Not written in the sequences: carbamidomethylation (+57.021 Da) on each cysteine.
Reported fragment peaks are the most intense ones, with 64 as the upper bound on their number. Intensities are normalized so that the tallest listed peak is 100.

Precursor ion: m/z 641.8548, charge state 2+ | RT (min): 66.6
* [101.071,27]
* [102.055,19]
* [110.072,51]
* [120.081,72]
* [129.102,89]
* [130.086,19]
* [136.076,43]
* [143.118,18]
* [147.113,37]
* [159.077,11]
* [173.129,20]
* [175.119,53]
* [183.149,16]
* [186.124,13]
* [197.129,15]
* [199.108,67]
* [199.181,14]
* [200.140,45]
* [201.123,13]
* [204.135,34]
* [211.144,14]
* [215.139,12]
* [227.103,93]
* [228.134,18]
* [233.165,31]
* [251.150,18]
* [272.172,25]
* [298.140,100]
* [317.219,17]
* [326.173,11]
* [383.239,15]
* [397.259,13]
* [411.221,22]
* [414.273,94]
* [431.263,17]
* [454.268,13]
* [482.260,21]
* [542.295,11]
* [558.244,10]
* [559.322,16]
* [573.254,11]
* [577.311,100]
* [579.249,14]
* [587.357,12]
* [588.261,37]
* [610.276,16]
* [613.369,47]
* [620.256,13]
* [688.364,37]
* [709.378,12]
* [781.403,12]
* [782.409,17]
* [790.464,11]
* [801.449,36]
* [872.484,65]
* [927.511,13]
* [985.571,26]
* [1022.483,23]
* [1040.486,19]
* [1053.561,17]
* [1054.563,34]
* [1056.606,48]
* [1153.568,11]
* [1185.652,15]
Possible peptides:
1. PEALAIEQNLGK: 99%
Calculated mass: 1281.6929 Da; Error: +1.7 ppm; Cleavages seen: 11 of 11; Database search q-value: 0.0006; Source protein: Microtubule-associated protein 1B (MAP1B, P46821); Species: Homo sapiens; Residues whose order the peaks leave open: none
Ion assignments: 101.071 imm(Q); 102.055 imm(E); 129.102 y1-H2O; 130.086 y1-NH3; 147.113 y1; 186.124 y2-H2O; 199.108 a2; 204.135 y2; 227.103 b2; 298.140 b3; 317.219 y3; 411.221 b4; 431.263 y4; 454.268 a5; 482.260 b5; 542.295 y5-NH3; 559.322 y5; 688.364 y6; 801.449 y7; 872.484 y8; 985.571 y9; 1056.606 y10; 1185.652 y11

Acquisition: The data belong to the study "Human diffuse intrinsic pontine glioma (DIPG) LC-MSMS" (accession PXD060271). The sample analysed here came from Homo sapiens. Proteins were proteolysed with trypsin. Fragmentation: HCD; instrument: Q Exactive HF.